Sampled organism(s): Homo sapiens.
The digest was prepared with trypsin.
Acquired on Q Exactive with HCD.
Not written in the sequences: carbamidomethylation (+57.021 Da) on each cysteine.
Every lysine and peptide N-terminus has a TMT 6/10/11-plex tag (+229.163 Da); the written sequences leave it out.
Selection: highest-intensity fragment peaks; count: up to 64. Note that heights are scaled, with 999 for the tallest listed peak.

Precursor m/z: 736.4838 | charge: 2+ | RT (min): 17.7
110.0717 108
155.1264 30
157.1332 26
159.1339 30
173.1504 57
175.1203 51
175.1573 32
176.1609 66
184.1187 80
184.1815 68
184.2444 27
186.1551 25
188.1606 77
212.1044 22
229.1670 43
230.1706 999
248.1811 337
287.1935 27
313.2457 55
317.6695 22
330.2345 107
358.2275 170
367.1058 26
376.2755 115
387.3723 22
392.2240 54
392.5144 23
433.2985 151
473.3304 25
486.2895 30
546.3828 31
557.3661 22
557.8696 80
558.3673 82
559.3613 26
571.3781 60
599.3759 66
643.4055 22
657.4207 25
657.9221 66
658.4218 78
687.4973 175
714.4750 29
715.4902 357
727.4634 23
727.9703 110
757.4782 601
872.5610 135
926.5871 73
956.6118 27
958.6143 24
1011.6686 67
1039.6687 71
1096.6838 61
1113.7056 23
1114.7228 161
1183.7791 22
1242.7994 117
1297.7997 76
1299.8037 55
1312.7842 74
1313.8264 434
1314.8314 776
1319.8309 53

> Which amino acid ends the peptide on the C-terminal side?
That is lysine (K).

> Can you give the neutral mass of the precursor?
Take the m/z, subtract 1.00728, multiply what remains by 2, and you get 1470.953 Da.

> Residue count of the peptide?
The peptide is 7 residues long.

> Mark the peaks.
y1+ = 376.28, y2+ = 433.30, y3+ = 546.38, y5+ = 757.48, y6+ = 1114.72, y6++ = 557.87, b1+ = 358.23, b2+ = 715.49, b4+ = 926.59, b5+ = 1039.67, b6+ = 1096.68, y4-NH3+ = 643.41, a1+ = 330.23, a2+ = 687.50, a5+ = 1011.67, precursor-H2O++ = 727.46, precursor-NH3++ = 727.97, whole tag = 230.17, y6++ 13C = 558.37

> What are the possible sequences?
QKPNLGK
Probability correct: 95%